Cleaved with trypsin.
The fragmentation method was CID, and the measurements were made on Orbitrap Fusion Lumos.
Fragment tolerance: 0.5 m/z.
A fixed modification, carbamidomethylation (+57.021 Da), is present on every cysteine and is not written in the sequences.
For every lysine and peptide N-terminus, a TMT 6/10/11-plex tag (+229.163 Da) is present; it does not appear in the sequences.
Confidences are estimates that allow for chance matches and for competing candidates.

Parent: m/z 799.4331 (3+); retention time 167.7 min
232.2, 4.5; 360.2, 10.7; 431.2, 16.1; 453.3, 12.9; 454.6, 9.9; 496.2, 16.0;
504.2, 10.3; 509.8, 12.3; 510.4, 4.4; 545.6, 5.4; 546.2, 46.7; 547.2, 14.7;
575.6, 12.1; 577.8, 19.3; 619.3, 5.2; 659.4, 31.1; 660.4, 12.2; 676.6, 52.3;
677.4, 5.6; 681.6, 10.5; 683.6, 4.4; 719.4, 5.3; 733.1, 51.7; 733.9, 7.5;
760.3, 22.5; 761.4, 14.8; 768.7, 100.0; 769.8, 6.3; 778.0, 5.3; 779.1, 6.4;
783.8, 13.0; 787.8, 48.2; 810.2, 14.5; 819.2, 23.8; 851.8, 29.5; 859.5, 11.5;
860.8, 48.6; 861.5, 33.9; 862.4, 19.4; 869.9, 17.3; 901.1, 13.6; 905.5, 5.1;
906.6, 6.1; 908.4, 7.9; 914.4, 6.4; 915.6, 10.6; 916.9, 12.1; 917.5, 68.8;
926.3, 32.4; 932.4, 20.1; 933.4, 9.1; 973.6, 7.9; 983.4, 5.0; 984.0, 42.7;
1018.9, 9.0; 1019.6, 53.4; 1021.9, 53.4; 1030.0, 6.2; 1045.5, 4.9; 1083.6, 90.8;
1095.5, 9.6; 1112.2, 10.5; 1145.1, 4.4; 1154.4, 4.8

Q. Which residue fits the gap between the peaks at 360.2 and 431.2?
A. The gap is 71.0, which matches alanine (A), residue mass 71.0.

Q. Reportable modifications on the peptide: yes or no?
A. No, there is none to report.

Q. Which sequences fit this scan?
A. HPQTIVLMSDLATTLDAQGR [almost certain, 99%]

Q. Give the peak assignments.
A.
232.2 → y2
360.2 → y3
431.2 → y4
453.3 → b6²⁺
509.8 → b7²⁺
546.2 → y5
547.2 → y5+i
575.6 → b8²⁺
659.4 → y6
660.4 → y6+i
676.6 → b10²⁺
733.1 → b11²⁺
760.3 → y7
768.7 → b12²⁺
810.2 → b13-H2O²⁺
819.2 → b13²⁺
861.5 → y8
862.4 → y8+i
869.9 → b14²⁺
905.5 → b6
914.4 → y9-H2O
926.3 → b15²⁺
932.4 → y9
933.4 → y9+i
983.4 → b16²⁺
1018.9 → b17²⁺
1045.5 → y10
1083.6 → b18²⁺

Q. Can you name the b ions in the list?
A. b6, b7, b8, b10, b11, b12, b13, b14, b15, b16, b17 and b18.

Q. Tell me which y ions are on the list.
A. y2, y3, y4, y5, y6, y7, y8, y9 and y10.

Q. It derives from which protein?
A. Tetratricopeptide repeat protein 19, mitochondrial (TTC19, Q6DKK2), residues 275 to 294.

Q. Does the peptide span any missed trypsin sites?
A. Missed sites: 0.